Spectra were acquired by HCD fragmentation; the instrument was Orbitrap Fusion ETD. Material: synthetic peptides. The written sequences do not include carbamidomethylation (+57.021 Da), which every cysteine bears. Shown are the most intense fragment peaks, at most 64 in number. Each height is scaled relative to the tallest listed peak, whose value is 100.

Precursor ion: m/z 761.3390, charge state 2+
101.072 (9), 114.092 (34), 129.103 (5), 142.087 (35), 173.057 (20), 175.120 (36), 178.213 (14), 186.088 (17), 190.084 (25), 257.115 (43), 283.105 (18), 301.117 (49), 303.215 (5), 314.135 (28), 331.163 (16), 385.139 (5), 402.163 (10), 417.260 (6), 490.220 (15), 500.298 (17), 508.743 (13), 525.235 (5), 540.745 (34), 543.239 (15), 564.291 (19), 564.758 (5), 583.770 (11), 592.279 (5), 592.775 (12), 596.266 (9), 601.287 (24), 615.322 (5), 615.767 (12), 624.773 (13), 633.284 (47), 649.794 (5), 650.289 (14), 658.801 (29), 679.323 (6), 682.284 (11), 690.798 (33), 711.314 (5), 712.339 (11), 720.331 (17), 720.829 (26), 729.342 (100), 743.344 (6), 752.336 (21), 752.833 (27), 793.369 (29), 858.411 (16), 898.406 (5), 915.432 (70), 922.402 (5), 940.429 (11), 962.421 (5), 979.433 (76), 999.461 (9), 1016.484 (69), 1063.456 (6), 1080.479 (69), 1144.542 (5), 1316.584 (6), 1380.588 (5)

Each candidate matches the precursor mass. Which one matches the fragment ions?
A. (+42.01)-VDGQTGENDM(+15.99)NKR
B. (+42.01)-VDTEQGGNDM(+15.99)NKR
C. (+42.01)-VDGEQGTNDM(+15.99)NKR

A
b and y ions matched: 18 for A, 11 for B and 12 for C.

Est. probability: 0.85
Fragment assignments: 101.072 immonium Q, 114.092 a1, 142.087 b1, 173.057 int(DG), 175.120 y1, 186.088 int(GQ), 257.115 b2, 301.117 int(DGQ), 303.215 y2, 314.135 b3, 402.163 int(DGQT), 417.260 y3, 490.220 y8^2, 500.298 y4-CH4SO, 508.743 y9-CH4SO^2, 525.235 b5-H2O, 540.745 y9^2, 543.239 b5, 564.291 y4, 596.266 y10-NH3^2, 601.287 y11-CH4SO^2, 615.322 y5-CH4SO, 624.773 y11-NH3^2, 633.284 y11^2, 658.801 y12-CH4SO^2, 679.323 y5, 682.284 y12-NH3^2, 690.798 y12^2, 729.342 prec-CH4SO^2, 752.336 prec-H2O^2, 752.833 prec-NH3^2, 793.369 y6, 858.411 y7-CH4SO, 915.432 y8-CH4SO, 922.402 y7, 979.433 y8, 1016.484 y9-CH4SO, 1063.456 y9-NH3, 1080.479 y9, 1144.542 y10-CH4SO, 1316.584 y12-CH4SO, 1380.588 y12